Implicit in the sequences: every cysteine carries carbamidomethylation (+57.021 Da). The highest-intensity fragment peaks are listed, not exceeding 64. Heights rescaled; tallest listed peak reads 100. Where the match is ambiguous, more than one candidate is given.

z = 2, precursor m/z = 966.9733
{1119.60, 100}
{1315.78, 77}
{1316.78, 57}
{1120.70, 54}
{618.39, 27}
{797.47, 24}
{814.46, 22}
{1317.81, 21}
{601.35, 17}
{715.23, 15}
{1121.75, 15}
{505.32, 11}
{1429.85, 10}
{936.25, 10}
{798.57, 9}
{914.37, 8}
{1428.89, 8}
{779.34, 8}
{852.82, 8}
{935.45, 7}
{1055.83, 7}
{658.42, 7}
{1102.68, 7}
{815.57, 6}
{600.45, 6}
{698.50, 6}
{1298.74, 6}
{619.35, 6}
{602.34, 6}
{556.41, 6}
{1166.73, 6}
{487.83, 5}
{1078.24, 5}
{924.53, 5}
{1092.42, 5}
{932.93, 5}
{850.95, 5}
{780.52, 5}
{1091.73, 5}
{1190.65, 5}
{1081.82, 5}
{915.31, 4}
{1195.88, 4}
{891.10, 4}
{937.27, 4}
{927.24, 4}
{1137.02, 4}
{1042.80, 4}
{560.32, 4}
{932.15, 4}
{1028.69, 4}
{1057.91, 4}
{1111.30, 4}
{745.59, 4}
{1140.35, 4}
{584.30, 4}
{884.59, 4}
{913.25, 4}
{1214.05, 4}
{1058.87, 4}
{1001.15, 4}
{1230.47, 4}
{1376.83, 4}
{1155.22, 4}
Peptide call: DNFQLPVPM(ox)CNIINGGK - near certain, 99%
Modified residues: oxidation on M9 | Calculated monoisotopic mass: 1931.9234 Da | Share of listed intensity explained: 60% | Bonds covered: 3 of 16 | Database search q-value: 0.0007 | From protein: phosphopyruvate hydratase (eno29, Q9LEK6) | Order not shown by the fragments: D1-Q4, P6-V7, P8-K17
Fragment annotation: 505.32: b4 | 600.45: b5-H2O | 601.35: y6 or b5-NH3 | 618.39: b5 | 619.35: b5+i | 797.47: b7-NH3 | 798.57: b7-NH3+i | 814.46: b7 | 815.57: b7+i | 1119.60: y10 | 1120.70: y10+i | 1298.74: y12-NH3 | 1315.78: y12 | 1316.78: y12+i | 1428.89: y13

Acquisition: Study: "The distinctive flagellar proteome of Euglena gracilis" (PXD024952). Organism: Euglena gracilis. Experimental condition: strain: Z1; medium: Hutner's medium; material: flagellar fraction. enzyme=trypsin. The instrument was LTQ Orbitrap Velos, and the fragmentation method was CID. Expect fragment mass errors of up to 0.5 m/z.